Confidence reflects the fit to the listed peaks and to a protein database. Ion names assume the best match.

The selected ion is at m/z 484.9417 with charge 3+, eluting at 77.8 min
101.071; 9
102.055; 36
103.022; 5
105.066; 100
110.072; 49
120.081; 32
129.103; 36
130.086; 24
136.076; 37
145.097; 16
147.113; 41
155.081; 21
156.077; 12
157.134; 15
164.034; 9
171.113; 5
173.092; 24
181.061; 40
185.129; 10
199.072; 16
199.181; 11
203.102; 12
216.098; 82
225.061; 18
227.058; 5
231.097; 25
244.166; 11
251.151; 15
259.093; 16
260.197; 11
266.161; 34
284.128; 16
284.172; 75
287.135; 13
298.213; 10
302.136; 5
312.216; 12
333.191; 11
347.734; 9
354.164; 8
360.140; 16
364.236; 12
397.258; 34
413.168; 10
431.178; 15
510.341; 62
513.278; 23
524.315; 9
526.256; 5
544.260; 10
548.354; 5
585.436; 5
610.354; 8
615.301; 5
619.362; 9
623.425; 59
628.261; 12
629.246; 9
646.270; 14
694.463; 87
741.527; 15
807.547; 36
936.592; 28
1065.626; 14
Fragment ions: 694.463 is y6, 216.098 is b2, 284.172 is y2, 510.341 is y4, 623.425 is y5, 110.072 is immonium H, 147.113 is y1, 102.055 is immonium E, 129.103 is y1-H2O, 807.547 is y7, 266.161 is y2-H2O, 397.258 is y3, 936.592 is y8, 231.097 is internal-TE, 173.092 is internal-AT, 130.086 is y1-NH3, 155.081 is internal-AT-H2O, 199.072 is b2-NH3, 360.140 is internal-TEE, 145.097 is internal-AT-CO, 259.093 is internal-EE, 251.151 is internal-IH, 157.134 is internal-LA-CO, 431.178 is internal-ATEE, 1065.626 is y9, 646.270 is b6, 287.135 is b3, 203.102 is internal-TE-CO, 364.236 is internal-LIH, 628.261 is b6-H2O, 312.216 is y5++, 298.213 is internal-LAI, 185.129 is internal-LA, 629.246 is b6-NH3, 101.071 is immonium Q, 347.734 is y6++, 524.315 is y9-H2O++, 619.362 is y11++, 610.354 is y11-H2O++, 302.136 is internal-ATE
Candidates: {"SQATEELAILIHK": 0.99}
Mods: none
Molecular formula: C64H109N17O21
Calculated monoisotopic mass: 1451.7984 Da
Precursor error: +3.4 ppm
Backbone bonds with an ion: 11 of 12
Organism: Mus musculus

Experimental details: Material from Mus musculus was analysed. The sample: strain: C57BL/10J; extract: SDS lysate, MED FASP LysC and trypsin digest. Digestion enzyme: trypsin. The measurements used Q Exactive HF as the mass spectrometer and HCD for fragmentation.